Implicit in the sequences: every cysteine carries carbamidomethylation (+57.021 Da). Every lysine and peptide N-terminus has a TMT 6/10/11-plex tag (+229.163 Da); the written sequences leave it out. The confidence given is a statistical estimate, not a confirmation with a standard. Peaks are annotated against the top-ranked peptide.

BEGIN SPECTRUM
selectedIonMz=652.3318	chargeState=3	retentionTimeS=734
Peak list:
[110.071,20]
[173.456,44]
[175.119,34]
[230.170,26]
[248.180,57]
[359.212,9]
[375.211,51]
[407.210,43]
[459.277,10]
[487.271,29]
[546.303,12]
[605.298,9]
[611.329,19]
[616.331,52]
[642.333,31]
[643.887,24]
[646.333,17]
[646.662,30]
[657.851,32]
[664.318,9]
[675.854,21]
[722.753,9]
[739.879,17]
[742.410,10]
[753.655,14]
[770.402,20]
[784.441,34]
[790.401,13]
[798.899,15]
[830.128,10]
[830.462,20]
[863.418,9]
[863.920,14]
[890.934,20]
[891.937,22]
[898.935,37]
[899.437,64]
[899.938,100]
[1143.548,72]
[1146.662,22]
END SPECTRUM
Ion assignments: 175.119 [y1]; 646.662 [parent-NH3 3+]; 230.170 [tag ion]; 675.854 [b8 2+]; 890.934 [b12 2+]; 611.329 [b7 2+]; 646.333 [y9 2+]; 739.879 [b9 2+]; 798.899 [y12 2+]; 790.401 [b10 2+]; 546.303 [y7 2+]; 605.298 [y5]; 359.212 [b1]; 664.318 [b4]
Sequences that fit:
  ESSMAEKEQTSNR (prob. 90%)
Mods: only the fixed ones
Formula: C73[13C]8H137N21[15N]2O30S
Calculated monoisotopic mass: 1953.9831 Da
Mass error: -4.9 ppm
Matched intensity: 23%
From protein: Polyamine-modulated factor 1-binding protein 1 (PMFBP1, Q8TBY8)
Precursor neutral mass: 1953.974 Da

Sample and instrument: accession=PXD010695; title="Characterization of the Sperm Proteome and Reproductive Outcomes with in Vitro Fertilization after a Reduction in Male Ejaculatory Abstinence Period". The sample was obtained from Homo sapiens. Recorded for this sample: material: sperm from semen; clinical group: normal. The proteins were cleaved with trypsin. The mass spectrometer used was Orbitrap Fusion, with HCD as the fragmentation method.